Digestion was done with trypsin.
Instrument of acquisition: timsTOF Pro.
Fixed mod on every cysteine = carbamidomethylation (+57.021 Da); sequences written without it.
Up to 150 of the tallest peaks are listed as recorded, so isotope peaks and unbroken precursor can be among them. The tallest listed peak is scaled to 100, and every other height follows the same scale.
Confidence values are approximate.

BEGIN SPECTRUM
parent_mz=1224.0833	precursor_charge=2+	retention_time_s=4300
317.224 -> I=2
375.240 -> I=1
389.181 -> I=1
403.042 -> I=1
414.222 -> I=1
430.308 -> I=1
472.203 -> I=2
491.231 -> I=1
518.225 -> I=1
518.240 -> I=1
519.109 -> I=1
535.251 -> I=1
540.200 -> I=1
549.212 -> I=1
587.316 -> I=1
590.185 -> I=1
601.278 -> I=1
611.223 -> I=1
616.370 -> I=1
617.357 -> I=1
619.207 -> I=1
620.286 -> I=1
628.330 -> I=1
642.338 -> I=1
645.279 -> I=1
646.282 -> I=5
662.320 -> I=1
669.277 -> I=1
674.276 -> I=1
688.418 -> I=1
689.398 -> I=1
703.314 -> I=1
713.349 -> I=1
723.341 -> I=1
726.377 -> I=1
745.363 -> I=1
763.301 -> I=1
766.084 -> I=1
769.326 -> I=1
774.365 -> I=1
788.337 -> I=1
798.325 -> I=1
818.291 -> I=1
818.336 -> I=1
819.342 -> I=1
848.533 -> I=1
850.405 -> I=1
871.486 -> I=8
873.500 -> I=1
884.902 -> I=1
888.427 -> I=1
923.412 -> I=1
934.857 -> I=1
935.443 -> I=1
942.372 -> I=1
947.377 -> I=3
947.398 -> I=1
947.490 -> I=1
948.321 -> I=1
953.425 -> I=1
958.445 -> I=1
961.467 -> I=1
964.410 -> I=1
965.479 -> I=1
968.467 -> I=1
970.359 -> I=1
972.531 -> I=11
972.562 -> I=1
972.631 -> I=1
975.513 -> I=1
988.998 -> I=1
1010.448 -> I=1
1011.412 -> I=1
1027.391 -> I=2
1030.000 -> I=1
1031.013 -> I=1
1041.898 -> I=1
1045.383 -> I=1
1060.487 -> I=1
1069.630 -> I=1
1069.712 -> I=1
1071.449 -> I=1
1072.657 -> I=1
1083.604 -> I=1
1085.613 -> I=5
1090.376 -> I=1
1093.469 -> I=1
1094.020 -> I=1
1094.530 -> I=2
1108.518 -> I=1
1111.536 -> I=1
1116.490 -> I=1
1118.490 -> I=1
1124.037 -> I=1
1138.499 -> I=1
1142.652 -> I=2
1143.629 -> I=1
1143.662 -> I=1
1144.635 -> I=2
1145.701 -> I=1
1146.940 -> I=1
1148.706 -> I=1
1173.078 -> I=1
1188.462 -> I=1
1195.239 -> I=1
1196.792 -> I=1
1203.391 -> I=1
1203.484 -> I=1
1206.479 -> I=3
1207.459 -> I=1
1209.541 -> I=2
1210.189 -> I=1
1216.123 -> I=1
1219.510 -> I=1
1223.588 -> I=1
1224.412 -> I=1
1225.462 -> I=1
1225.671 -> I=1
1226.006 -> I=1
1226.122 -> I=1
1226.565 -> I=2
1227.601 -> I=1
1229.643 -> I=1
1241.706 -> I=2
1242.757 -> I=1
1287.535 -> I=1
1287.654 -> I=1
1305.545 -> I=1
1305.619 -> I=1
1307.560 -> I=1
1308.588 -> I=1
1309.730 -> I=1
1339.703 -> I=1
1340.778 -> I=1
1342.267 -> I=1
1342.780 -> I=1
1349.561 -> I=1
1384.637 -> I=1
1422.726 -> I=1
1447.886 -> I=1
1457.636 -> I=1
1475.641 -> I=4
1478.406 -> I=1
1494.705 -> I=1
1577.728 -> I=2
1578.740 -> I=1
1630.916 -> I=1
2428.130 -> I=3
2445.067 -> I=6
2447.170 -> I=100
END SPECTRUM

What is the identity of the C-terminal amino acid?
The residue is lysine (K).

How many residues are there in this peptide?
23 residues in total.

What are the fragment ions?
430.308	y4
616.370	y6 +DA
871.486	y9 +PSA
972.531	y10 +T
1085.613	y11 +I
1142.652	y12 +G
1241.706	y13 +V
1340.778	y14 +V
965.479	y19(2+)
1030.000	y20(2+) +E
1094.020	y21(2+) +Q
389.181	b3 +M(+15.99)IQ
518.225	b4 +E
646.282	b5 +Q
703.314	b6 +G
818.336	b7 +D
947.377	b8 +E
1206.479	b10 +CV
1305.545	b11 +V
1475.641	b13 +GI
1090.376	b9-NH3
1188.462	b10-H2O
1287.535	b11-H2O
1457.636	b13-H2O
2447.170	precursor
819.342	b7 isotope
1094.530	y21(2+) isotope
1143.662	y12 isotope

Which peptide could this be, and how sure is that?
M(+15.99)IQEQGDECVVGITPSADAIIGK - fairly confident, 90%

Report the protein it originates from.
Coagulation factor XIII A chain-like (LOC106578576, A0ABM3DH39, Salmo salar), residues 140 to 162 (not unique: other genes encoding it, 2).

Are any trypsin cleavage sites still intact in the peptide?
Count: 0.

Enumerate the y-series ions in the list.
y4, y6, y9, y10, y11, y12, y13, y14, y19, y20 and y21.

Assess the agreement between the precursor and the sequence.
Expected m/z 1224.0933; deviation -8.1 ppm.